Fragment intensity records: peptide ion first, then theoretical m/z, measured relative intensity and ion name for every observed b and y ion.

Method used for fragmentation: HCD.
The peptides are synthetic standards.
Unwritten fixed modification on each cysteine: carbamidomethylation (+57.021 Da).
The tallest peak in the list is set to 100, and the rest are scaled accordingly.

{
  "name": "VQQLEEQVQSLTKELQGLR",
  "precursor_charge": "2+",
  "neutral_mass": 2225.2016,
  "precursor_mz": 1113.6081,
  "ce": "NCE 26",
  "peak_list": [[175.119,38,"y1"],[228.134,8,"b2"],[345.224,33,"y3"],[356.193,17,"b3"],[469.277,12,"b4"],[473.283,17,"y4"],[586.367,46,"y5"],[598.320,38,"b5"],[715.410,71,"y6"],[727.362,38,"b6"],[814.952,33,"y14^2"],[843.505,33,"y7"],[855.421,54,"b7"],[879.473,12,"y15^2"],[936.015,46,"y16^2"],[944.552,54,"y8"],[954.489,71,"b8"],[1000.045,100,"y17^2"],[1057.636,17,"y9"],[1082.548,42,"b9"],[1144.668,71,"y10"],[1272.727,96,"y11"],[1371.795,42,"y12"],[1499.854,33,"y13"]]
}

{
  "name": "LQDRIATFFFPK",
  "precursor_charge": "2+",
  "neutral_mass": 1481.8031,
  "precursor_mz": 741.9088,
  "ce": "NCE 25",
  "peak_list": [[147.113,4,"y1"],[242.150,1,"b2"],[244.166,100,"y2"],[391.234,16,"y3"],[473.261,3,"b8^2"],[513.278,2,"b4"],[538.302,4,"y4"],[546.795,7,"b9^2"],[563.824,10,"y9^2"],[620.330,3,"b10^2"],[626.362,1,"b5"],[668.856,2,"b11^2"],[685.371,3,"y5"],[697.399,3,"b6"],[786.419,2,"y6"],[798.447,3,"b7"],[857.456,1,"y7"],[945.515,9,"b8"],[970.540,2,"y8"],[1092.584,23,"b9"],[1239.652,75,"b10"]]
}

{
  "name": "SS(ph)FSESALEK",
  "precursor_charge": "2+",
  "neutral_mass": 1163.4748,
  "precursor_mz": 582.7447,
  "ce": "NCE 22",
  "peak_list": [[147.113,12,"y1"],[255.038,19,"b2"],[276.155,9,"y2"],[389.239,11,"y3"],[402.106,3,"b3"],[455.729,13,"y8^2"],[460.277,10,"y4"],[547.309,29,"y5"],[676.351,29,"y6"],[763.383,100,"y7"],[910.452,37,"y8"]]
}

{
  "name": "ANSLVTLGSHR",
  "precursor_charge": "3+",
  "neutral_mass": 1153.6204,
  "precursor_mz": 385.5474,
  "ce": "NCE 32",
  "peak_list": [[156.593,2,"y2^2"],[175.119,50,"y1"],[186.087,25,"b2"],[228.619,4,"y4^2"],[273.119,9,"b3"],[285.161,9,"y5^2"],[312.178,11,"y2"],[335.685,12,"y6^2"],[385.219,12,"y7^2"],[386.203,35,"b4"],[399.210,12,"y3"],[456.231,100,"y4"],[569.315,57,"y5"],[670.363,74,"y6"],[769.432,27,"y7"],[882.516,1,"y8"]]
}

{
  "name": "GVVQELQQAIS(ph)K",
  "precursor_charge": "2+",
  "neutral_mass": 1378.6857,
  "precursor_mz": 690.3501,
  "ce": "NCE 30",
  "peak_list": [[147.113,49,"y1"],[157.097,49,"b2"],[256.166,69,"b3"],[314.111,83,"y2"],[384.224,19,"b4"],[498.232,44,"y4"],[513.267,24,"b5"],[562.771,32,"y9^2"],[612.305,31,"y10^2"],[867.434,63,"y7"],[996.476,100,"y8"],[1223.603,23,"y10"]]
}

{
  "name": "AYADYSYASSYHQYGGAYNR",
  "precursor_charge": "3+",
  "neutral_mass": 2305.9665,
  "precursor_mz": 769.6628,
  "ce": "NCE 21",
  "peak_list": [[235.108,48,"b2"],[306.145,15,"b3"],[421.172,15,"b4"],[533.247,3,"y9^2"],[584.235,9,"b5"],[614.778,2,"y10^2"],[637.305,4,"y6"],[658.294,7,"y11^2"],[671.267,5,"b6"],[701.810,16,"y12^2"],[737.329,25,"y13^2"],[800.369,3,"y7"],[818.861,30,"y14^2"],[834.330,2,"b7"],[862.377,55,"y15^2"],[905.368,2,"b8"],[928.427,2,"y8"],[943.908,31,"y16^2"],[992.400,2,"b9"],[1001.422,50,"y17^2"],[1036.940,100,"y18^2"],[1065.486,2,"y9"],[1118.472,2,"y19^2"]]
}

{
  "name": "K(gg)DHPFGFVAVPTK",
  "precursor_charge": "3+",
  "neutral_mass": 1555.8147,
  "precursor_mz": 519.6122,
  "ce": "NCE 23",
  "peak_list": [[147.113,7,"y1"],[248.160,2,"y2"],[258.163,2,"y5^2"],[307.697,17,"y6^2"],[345.213,52,"y3"],[358.172,3,"b2"],[370.180,24,"b5^2"],[381.231,9,"y7^2"],[398.690,12,"b6^2"],[444.282,20,"y4"],[472.225,40,"b7^2"],[495.231,45,"b3"],[515.319,100,"y5"],[521.759,66,"b8^2"],[531.803,83,"y10^2"],[557.277,27,"b9^2"],[600.332,5,"y11^2"],[606.812,17,"b10^2"],[614.387,33,"y6"],[657.846,6,"y12^2"],[739.352,5,"b5"],[761.456,6,"y7"],[796.374,11,"b6"],[818.477,31,"y8"],[943.442,21,"b7"],[965.545,2,"y9"],[1042.510,4,"b8"],[1062.598,2,"y10"],[1113.548,6,"b9"]]
}

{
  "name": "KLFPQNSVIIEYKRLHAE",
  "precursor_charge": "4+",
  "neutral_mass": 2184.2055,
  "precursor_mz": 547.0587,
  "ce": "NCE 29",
  "peak_list": [[148.060,12,"y1"],[219.098,2,"y2"],[242.186,5,"b2"],[307.687,4,"b5^2"],[356.156,3,"y3"],[364.708,4,"b6^2"],[389.255,27,"b3"],[408.224,11,"b7^2"],[424.575,6,"y10^3"],[458.754,7,"y7^2"],[486.307,4,"b4"],[486.609,1,"y12^3"],[523.275,12,"y8^2"],[579.817,42,"y9^2"],[599.660,14,"y15^3"],[614.366,13,"b5"],[625.342,4,"y5"],[636.359,100,"y10^2"],[648.683,3,"y16^3"],[656.379,1,"b16^3"],[685.893,33,"y11^2"],[728.409,7,"b6"],[729.409,22,"y12^2"],[753.437,3,"y6"],[786.431,21,"y13^2"],[815.441,7,"b7"],[850.460,2,"y14^2"],[914.509,3,"b8"],[916.500,4,"y7"],[1045.542,4,"y8"],[1158.627,2,"y9"]]
}

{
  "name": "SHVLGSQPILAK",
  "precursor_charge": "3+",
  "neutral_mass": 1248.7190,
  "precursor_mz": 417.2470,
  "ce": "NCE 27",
  "peak_list": [[147.113,8,"y1"],[218.150,11,"y2"],[225.098,18,"b2"],[247.640,1,"b5^2"],[271.189,37,"y5^2"],[324.167,27,"b3"],[331.234,24,"y3"],[437.251,17,"b4"],[444.318,11,"y4"],[494.272,52,"b5"],[541.371,100,"y5"],[581.304,17,"b6"],[669.429,2,"y6"],[709.363,8,"b7"]]
}

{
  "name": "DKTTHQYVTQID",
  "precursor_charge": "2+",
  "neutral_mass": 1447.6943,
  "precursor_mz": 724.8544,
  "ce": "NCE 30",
  "peak_list": [[134.045,12,"y1"],[247.129,48,"y2"],[345.177,8,"b3"],[375.187,7,"y3"],[437.706,9,"b7^2"],[476.235,12,"y4"],[487.241,27,"b8^2"],[537.764,33,"b9^2"],[583.283,20,"b5"],[601.794,100,"b10^2"],[658.336,31,"b11^2"],[711.342,14,"b6"],[874.405,20,"b7"],[973.474,62,"b8"],[1074.521,30,"b9"],[1202.580,51,"b10"]]
}

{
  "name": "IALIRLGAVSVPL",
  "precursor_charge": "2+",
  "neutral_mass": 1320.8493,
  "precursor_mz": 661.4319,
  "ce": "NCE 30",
  "peak_list": [[185.128,3,"b2"],[229.155,100,"y2"],[298.213,1,"b3"],[328.223,2,"y3"],[808.540,2,"b8"],[907.609,4,"b9"],[994.641,9,"b10"],[1093.709,42,"b11"]]
}

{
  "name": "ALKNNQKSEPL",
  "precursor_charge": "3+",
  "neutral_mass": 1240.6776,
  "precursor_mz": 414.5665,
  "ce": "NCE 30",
  "peak_list": [[132.102,17,"y1"],[185.128,38,"b2"],[229.155,100,"y2"],[399.235,5,"b7^2"],[427.266,7,"b4"],[442.751,23,"b8^2"],[507.272,100,"b9^2"],[529.285,21,"y9^2"],[541.309,10,"b5"],[555.799,19,"b10^2"],[573.324,12,"y5"],[585.828,6,"y10^2"],[669.368,15,"b6"],[797.463,10,"b7"]]
}

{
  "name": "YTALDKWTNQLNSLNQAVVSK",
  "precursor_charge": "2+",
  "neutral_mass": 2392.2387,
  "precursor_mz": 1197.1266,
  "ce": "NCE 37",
  "peak_list": [[147.113,30,"y1"],[234.145,100,"y2"],[265.118,45,"b2"],[333.213,69,"y3"],[336.155,48,"b3"],[432.282,39,"y4"],[449.239,14,"b4"],[503.319,30,"y5"],[564.266,28,"b5"],[611.299,17,"b10^2"],[631.377,11,"y6"],[692.361,17,"b6"],[745.420,27,"y7"],[768.378,8,"b13^2"],[858.504,6,"y8"],[878.441,41,"b7"],[881.942,3,"b15^2"],[945.536,12,"y9"],[945.971,3,"b16^2"],[979.488,16,"b8"],[981.489,5,"b17^2"],[1059.579,14,"y10"],[1093.531,11,"b9"],[1172.663,8,"y11"],[1221.590,9,"b10"],[1334.674,8,"b11"],[1414.765,5,"y13"],[1448.717,6,"b12"],[1515.812,8,"y14"]]
}